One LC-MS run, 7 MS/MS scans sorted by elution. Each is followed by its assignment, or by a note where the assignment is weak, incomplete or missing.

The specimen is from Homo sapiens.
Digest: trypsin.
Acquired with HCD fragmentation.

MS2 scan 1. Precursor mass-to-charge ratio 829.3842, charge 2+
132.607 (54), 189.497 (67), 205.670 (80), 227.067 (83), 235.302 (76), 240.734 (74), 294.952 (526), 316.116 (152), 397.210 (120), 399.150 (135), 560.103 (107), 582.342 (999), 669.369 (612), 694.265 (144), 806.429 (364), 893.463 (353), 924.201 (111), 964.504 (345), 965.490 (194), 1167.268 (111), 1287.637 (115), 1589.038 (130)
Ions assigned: 582.342 = y5, 669.369 = y6 +S, 806.429 = y7 +H, 893.463 = y8 +S, 964.504 = y9 +A, 316.116 = b3 +[Acetyl]-SDA, 694.265 = b6 +TNY, 227.067 = b2-H2O, 399.150 = b4-H2O
Top candidate: [Acetyl]-SDATNYASHSPPVNR, 90%
Calculated monoisotopic mass: 1656.7492 Da; From protein: AMSH-like protease (STAMBPL1, Q96FJ0); Location: 233-247; Species: Homo sapiens; Order not shown by the fragments: S1-A3, T4-Y6, P11-R15

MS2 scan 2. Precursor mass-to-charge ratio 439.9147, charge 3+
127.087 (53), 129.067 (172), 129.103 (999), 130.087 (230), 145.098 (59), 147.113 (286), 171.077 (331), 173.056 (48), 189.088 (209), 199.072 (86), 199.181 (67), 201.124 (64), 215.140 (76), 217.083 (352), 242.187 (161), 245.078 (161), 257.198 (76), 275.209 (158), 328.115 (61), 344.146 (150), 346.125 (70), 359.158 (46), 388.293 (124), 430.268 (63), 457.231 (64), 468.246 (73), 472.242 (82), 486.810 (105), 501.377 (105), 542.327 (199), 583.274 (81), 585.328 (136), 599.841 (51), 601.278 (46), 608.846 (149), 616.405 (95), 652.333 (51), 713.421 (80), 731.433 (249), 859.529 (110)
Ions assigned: 147.113 = y1 +K, 275.209 = y2 +K, 388.293 = y3 +L, 501.377 = y4 +L, 616.405 = y5 +D, 731.433 = y6 +N[Deamidated], 859.529 = y7 +K, 430.268 = y7++, 486.810 = y8++ +L, 608.846 = y10++ +DE, 217.083 = b2 +TD, 346.125 = b3 +E, 129.103 = y1-H2O, 130.087 = y1-NH3, 257.198 = y2-H2O, 713.421 = y6-H2O, 542.327 = y9-H2O++, 599.841 = y10-H2O++, 199.072 = b2-H2O, 328.115 = b3-H2O, 189.088 = a2, 242.187 = LK internal, 245.078 = DE internal, 344.146 = N[Deamidated]DL internal, 359.158 = KN[Deamidated]D internal, 457.231 = N[Deamidated]DLL internal, 472.242 = LKN[Deamidated]D internal
Top candidate: TDELKN[Deamidated]DLLKK, 99%
Calculated monoisotopic mass: 1316.7187 Da; From protein: AMSH-like protease (STAMBPL1, Q96FJ0); Location: 118-128; Species: Homo sapiens; Order not shown by the fragments: none

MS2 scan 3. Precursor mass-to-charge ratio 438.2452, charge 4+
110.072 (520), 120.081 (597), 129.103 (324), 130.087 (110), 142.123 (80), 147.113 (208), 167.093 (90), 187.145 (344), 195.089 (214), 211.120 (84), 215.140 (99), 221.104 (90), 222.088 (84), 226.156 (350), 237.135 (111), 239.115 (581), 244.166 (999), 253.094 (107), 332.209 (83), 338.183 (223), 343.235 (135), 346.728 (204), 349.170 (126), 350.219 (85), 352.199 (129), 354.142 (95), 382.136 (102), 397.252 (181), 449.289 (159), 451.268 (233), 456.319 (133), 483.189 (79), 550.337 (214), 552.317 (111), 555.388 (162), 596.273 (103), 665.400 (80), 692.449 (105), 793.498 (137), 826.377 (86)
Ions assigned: 147.113 = y1 +K, 244.166 = y2 +P, 343.235 = y3 +V, 456.319 = y4 +I, 555.388 = y5 +V, 692.449 = y6 +H, 346.728 = y6++, 793.498 = y7 +T, 397.252 = y7++, 215.140 = b2 +LT, 352.199 = b3 +H, 596.273 = b5 +N[Deamidated]E, 129.103 = y1-H2O, 130.087 = y1-NH3, 226.156 = y2-H2O, 826.377 = b7-H2O, 187.145 = a2, 211.120 = TH-CO internal, 221.104 = TH-H2O internal, 237.135 = HV internal, 239.115 = TH internal, 253.094 = HN[Deamidated] internal, 338.183 = THV internal, 350.219 = HVI internal, 354.142 = THN[Deamidated] internal, 382.136 = HN[Deamidated]E internal, 449.289 = HVIV internal, 451.268 = ITHV internal, 110.072 = immonium H, 120.081 = immonium F
Top candidate: LTHN[Deamidated]EFTITHVIVPK, 99%
Calculated monoisotopic mass: 1748.9461 Da; From protein: AMSH-like protease (STAMBPL1, Q96FJ0); Location: 301-315; Species: Homo sapiens; Order not shown by the fragments: L1-T2, N4-E5, F6-I8

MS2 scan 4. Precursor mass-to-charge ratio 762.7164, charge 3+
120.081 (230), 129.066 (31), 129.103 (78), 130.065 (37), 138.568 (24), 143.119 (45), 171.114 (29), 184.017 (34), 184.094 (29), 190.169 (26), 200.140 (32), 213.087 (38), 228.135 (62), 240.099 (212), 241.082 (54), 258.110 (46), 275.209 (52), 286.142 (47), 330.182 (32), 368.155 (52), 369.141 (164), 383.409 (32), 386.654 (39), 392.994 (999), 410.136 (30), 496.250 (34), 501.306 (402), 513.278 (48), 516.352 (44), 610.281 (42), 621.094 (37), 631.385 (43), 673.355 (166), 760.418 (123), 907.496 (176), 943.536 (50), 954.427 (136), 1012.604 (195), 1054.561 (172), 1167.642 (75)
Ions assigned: 275.209 = y2 +KK, 516.352 = y4 +QL, 631.385 = y5 +D, 760.418 = y6 +E, 907.496 = y7 +F, 1054.561 = y8 +F, 1167.642 = y9 +L, 258.110 = b2 +QQ[Deamidated], 129.103 = y1-H2O, 240.099 = b2-H2O, 241.082 = b2-NH3, 368.155 = b3-H2O, 369.141 = b3-NH3, 610.281 = b5-H2O, 954.427 = b8-H2O, 120.081 = immonium F
Top candidate: QQ[Deamidated]QLESEQFLFFEDQLKK, 60%; Q[Deamidated]QQLESEQFLFFEDQLKK, 30%
The site of the modification is ambiguous.
From protein: AMSH-like protease (STAMBPL1, Q96FJ0); Location: 169-186; Species: Homo sapiens

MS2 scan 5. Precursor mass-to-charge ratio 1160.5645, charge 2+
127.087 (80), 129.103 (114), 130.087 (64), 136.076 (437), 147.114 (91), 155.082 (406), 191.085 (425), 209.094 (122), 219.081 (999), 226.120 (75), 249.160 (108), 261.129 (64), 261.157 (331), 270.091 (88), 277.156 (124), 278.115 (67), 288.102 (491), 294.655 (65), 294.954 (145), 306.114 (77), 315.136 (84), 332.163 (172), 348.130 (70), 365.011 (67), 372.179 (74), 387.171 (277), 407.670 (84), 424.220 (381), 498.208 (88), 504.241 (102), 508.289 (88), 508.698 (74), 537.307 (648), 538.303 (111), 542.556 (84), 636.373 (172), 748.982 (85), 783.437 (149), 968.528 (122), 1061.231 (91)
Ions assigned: 147.114 = y1 +K, 261.157 = y2 +N, 424.220 = y3 +Y, 537.307 = y4 +L, 636.373 = y5 +V, 783.437 = y6 +F, 968.528 = y8 +NA, 219.081 = b2 +M[Oxidation]A, 306.114 = b3 +S, 129.103 = y1-H2O, 130.087 = y1-NH3, 155.082 = b2-CH4SO, 288.102 = b3-H2O, 387.171 = b4-H2O, 191.085 = a2, 278.115 = a3, 249.160 = YL-CO internal, 277.156 = YL internal, 372.179 = LEE internal, 136.076 = immonium Y
Top candidate: M[Oxidation]ASVYLEEGNLENAFVLYNK, 90%
Calculated monoisotopic mass: 2319.1093 Da; From protein: AMSH-like protease (STAMBPL1, Q96FJ0); Location: 61-80; Species: Homo sapiens; Order not shown by the fragments: M1-A2, V4-E12, N13-A14

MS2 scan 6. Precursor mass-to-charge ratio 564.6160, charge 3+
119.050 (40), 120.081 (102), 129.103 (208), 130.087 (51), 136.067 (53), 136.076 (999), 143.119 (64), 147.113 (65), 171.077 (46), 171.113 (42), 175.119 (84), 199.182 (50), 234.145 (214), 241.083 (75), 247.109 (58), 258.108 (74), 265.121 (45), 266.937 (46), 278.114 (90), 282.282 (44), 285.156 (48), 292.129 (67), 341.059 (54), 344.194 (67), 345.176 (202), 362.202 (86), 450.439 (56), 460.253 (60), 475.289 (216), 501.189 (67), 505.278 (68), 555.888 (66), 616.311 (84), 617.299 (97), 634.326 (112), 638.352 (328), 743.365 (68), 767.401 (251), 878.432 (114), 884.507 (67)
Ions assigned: 147.113 = y1 +K, 234.145 = y2 +S, 362.202 = y3 +Q, 475.289 = y4 +L, 638.352 = y5 +Y, 767.401 = y6 +E, 505.278 = b4, 634.326 = b5 +E, 129.103 = y1-H2O, 130.087 = y1-NH3, 344.194 = y3-H2O, 345.176 = y3-NH3, 878.432 = y7-NH3, 616.311 = b5-H2O, 617.299 = b5-NH3, 258.108 = QE internal, 278.114 = YN internal, 292.129 = YQ internal, 136.076 = immonium Y
Top candidate: KYNVEYQEYLQSK, 99%
Calculated monoisotopic mass: 1690.8203 Da; From protein: AMSH-like protease (STAMBPL1, Q96FJ0); Location: 128-140; Species: Homo sapiens; Order not shown by the fragments: K1-V4, Y6-Q7

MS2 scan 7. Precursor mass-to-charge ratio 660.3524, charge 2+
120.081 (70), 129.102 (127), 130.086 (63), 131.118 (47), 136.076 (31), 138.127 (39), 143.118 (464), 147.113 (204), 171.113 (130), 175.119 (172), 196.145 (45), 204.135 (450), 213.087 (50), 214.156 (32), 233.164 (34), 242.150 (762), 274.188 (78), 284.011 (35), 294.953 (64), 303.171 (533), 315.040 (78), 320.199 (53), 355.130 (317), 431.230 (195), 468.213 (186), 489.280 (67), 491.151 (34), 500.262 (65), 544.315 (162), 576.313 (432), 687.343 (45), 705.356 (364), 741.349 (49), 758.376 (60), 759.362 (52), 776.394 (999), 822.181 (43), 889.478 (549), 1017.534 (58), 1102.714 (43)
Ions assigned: 175.119 = y1 +R, 274.188 = y2 +V, 489.280 = y4 +NT, 576.313 = y5 +S, 705.356 = y6 +E, 776.394 = y7 +A, 889.478 = y8 +L, 1017.534 = y9 +Q, 303.171 = b2 +[Acetyl]-FL, 431.230 = b3 +Q, 544.315 = b4 +L, 687.343 = y6-H2O, 758.376 = y7-H2O, 759.362 = y7-NH3, 500.262 = y9-H2O++, 214.156 = LQ-CO internal, 242.150 = LQ internal, 120.081 = immonium F
Top candidate: [Acetyl]-FLQLAESNTVR, 99%
Calculated monoisotopic mass: 1318.6881 Da; From protein: AMSH-like protease (STAMBPL1, Q96FJ0); Location: 279-289; Species: Homo sapiens; Order not shown by the fragments: F1-L2, N8-T9